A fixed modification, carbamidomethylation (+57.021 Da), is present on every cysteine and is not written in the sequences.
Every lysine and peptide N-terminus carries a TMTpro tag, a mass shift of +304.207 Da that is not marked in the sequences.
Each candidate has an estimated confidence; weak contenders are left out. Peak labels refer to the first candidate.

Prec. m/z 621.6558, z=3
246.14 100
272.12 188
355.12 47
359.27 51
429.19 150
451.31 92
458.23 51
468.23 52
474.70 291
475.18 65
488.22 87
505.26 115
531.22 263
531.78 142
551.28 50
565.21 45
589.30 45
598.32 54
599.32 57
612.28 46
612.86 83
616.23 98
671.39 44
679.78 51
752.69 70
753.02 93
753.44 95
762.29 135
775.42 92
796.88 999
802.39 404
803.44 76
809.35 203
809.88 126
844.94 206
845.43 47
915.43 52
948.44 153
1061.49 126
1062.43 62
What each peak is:
y2 +AR 246.14
y3 +L 359.27
y4 +E 488.22
y5 +Q 616.23
y6 +W 802.39
y7 +L 915.43
y7^2+ 458.23
y8^2+ +W 551.28
b2 +AE 505.26
b4 +PC 762.29
b5 +W 948.44
b5^2+ 474.70
b6 +L 1061.49
b6^2+ 531.22
b9^2+ +WQE 753.02
b10^2+ +L 809.35
b11^2+ +A 844.94
y5-H2O 598.32
y5-NH3 599.32
y6 isotope 803.44
b6 isotope 1062.43
Rank 1: AEPCWLWQELAR (0.99)
Elemental formula: C79[13C]7H128N20[15N]2O22S
Theoretical neutral mass: 1861.9470 Da
Cleavages seen: 9 of 11
From protein: Acetylornithine aminotransferase (KY5_0298c, A0A291Q1E7)
Precursor neutral mass: 1861.946 Da

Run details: This one is from Streptomyces formicae. Sample details: material: whole-cell biomass; medium: SFM agar; time: 5 days growth. Digested with trypsin. Spectra from Orbitrap Eclipse, fragmentation method CID. Fragment m/z values are accurate only to about 0.5.